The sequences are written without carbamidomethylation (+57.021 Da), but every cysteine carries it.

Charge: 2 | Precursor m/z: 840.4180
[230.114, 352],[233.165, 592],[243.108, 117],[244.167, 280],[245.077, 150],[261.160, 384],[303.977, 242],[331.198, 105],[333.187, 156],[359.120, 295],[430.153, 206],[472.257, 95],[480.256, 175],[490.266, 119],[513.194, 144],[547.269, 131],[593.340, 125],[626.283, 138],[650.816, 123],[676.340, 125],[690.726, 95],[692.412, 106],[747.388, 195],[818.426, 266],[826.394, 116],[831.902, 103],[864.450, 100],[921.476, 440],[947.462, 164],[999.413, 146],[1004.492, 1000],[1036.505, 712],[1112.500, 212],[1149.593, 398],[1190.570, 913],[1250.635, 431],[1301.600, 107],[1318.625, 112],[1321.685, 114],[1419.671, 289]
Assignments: 244.17 y(2) +PK | 331.20 y(3) +S | 547.27 y(5) +ES | 747.39 y(7) +SL | 818.43 y(8) +A | 947.46 y(9) +E | 1004.49 y(10) +G | 1190.57 y(11) +W | 1318.63 y(12) +Q | 1419.67 y(13) +T | 261.16 b(2) +FI | 490.27 b(4) +TQ | 676.34 b(5) +W | 1301.60 y(12)-NH3 | 650.82 y(12)-H2O 2+ | 472.26 b(4)-H2O | 233.17 a(2) | 831.90 prec-NH3 2+ | 230.11 internal TQ
Interpretation: FITQWGEASLESSPK
Match confidence: 0.99
Modifications: none | Monoisotopic mass: 1678.8203 Da | Precursor error: +0.7 ppm | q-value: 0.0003 | Protein: Peptidyl-glycine alpha-amidating monooxygenase (PAM, P10731) | Protein's organism: Bos taurus | Precursor neutral mass: 1678.821 Da | Residues whose order the peaks leave open: F1-I2, S9-L10, E11-S12, P14-K15

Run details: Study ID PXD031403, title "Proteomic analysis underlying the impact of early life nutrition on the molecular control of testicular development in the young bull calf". The analysed material came from Bos taurus. The sample: material: testes parenchyma. Digestion of the proteins employed trypsin. Mass spectrometer Q Exactive, fragmentation HCD.